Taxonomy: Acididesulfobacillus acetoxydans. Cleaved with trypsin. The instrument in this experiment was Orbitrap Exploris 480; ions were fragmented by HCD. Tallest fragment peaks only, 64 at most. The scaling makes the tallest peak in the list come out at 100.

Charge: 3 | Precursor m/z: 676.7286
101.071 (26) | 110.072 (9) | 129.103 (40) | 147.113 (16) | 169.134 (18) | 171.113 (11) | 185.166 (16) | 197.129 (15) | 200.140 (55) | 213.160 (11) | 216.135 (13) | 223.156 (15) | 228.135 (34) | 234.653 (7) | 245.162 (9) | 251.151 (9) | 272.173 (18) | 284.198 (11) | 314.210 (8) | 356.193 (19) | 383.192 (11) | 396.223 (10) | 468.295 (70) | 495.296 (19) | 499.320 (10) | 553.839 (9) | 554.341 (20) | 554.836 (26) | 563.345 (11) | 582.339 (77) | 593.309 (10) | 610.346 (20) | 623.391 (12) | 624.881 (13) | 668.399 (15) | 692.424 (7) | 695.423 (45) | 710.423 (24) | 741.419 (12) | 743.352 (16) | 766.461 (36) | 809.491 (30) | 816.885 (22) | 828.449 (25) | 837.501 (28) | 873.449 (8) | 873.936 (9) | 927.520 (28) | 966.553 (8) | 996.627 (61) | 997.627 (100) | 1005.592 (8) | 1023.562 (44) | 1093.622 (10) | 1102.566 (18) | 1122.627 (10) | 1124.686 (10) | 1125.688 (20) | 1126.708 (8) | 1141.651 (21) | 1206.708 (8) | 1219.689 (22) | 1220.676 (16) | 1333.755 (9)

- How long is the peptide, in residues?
  Length: 20 residues.

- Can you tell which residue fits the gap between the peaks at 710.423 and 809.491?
  Peak-to-peak difference 99.068; matches valine (V), residue mass 99.068.

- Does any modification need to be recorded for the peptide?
  Modifications to report: none.

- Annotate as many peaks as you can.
  272.173: y(2) +PR | 468.295: y(4) +PV | 234.653: y(4)²⁺ | 582.339: y(5) +N | 695.423: y(6) +I | 766.461: y(7) +A | 837.501: y(8) +A | 1023.562: y(10) +GE | 1122.627: y(11) +V | 1219.689: y(12) +P | 610.346: y(12)²⁺ | 710.423: b(7) | 809.491: b(8) +V | 1333.755: b(14) | 383.192: internal-PVGE | 495.296: internal-PGLQV | 101.071: imm. Q

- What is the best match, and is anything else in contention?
  VSKPGLQVPVGEAAINPVPR 99%